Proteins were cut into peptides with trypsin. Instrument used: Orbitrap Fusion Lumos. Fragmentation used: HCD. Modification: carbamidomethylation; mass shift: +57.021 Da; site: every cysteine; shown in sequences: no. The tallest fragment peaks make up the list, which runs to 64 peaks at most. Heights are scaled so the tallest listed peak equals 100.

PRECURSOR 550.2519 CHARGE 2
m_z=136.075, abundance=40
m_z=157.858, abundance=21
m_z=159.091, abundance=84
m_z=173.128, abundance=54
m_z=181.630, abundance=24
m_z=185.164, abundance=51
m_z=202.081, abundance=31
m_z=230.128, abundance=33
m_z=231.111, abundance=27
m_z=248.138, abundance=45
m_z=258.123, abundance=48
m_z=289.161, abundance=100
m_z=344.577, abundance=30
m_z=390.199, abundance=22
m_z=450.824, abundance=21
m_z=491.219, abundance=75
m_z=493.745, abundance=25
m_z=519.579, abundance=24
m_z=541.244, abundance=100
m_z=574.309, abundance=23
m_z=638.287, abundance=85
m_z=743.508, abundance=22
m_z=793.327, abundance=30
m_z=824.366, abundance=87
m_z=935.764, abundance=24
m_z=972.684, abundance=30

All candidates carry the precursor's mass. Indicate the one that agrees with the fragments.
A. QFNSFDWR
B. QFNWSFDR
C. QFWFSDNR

The answer is C.

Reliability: near certain, 99%
Ions assigned:
159.091: imm. W
248.138: a2
258.123: b2-H2O
289.161: y2
491.219: y4
541.244: precursor-H2O++
638.287: y5
793.327: b6-H2O
824.366: y6